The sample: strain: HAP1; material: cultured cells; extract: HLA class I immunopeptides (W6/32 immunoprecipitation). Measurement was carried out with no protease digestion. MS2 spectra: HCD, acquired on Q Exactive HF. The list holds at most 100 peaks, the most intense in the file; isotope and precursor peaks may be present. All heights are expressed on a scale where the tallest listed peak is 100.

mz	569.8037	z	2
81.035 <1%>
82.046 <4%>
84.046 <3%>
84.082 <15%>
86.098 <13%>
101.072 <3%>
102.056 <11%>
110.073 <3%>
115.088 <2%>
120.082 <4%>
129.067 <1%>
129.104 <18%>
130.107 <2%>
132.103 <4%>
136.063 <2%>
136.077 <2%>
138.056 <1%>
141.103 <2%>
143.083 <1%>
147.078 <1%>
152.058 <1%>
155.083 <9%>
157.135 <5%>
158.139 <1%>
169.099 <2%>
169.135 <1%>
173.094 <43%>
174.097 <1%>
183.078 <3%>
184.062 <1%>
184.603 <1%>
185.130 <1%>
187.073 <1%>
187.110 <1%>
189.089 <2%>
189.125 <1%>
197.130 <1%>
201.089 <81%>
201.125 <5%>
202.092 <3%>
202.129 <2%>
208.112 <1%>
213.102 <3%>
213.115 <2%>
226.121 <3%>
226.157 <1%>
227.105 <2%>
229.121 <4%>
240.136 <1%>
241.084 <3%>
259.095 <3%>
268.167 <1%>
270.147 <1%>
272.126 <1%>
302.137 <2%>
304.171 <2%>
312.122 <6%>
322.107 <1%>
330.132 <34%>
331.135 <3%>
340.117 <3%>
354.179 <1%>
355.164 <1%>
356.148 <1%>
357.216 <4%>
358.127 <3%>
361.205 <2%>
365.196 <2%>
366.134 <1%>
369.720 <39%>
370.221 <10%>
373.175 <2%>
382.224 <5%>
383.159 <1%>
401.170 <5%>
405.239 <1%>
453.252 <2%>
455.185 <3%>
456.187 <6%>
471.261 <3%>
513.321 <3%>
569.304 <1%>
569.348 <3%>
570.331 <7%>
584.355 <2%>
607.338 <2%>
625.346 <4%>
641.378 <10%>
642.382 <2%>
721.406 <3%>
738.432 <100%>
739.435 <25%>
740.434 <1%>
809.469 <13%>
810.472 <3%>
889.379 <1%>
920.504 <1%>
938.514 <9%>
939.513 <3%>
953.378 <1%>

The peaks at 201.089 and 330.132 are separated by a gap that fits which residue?
With a residue mass of 129.043, glutamate (E) matches the gap of 129.043.

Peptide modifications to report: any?
No modification to report.

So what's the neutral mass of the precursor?
1137.593 Da, i.e. (m/z − 1.00728) × 2.

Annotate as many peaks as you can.
y1 132.10; y3 357.22; y4 513.32; y5 584.36; y6 641.38; y7 738.43; y7²⁺ 369.72; y8 809.47; y8²⁺ 405.24; y9 938.51; b2 201.09; b3 330.13; b4 401.17; y7-NH3 721.41; y7-NH3²⁺ 361.21; y9-H2O 920.50; b2-H2O 183.08; b3-H2O 312.12; b4-H2O 383.16; a2 173.09; a3 302.14; a4 373.18; internal GA 129.07; internal AP-CO 141.10; internal PG 155.08; internal AP 169.10; internal PQ 226.12; internal EE-H2O 241.08; internal EE 259.10; internal EAPG 355.16; internal RPQ 382.22; internal PGARPQ 607.34; immonium E-H2O 84.05; immonium L/I 86.10; immonium Q 101.07; immonium E 102.06; a2 iso1 174.10; b2 iso1 202.09; b3 iso1 331.14; y7²⁺ iso1 370.22; y6 iso1 642.38; y7 iso1 739.44; y7 iso2 740.43; y8 iso1 810.47; y9 iso1 939.51

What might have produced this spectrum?
#1 AEEAPGARPQL | very high, 99%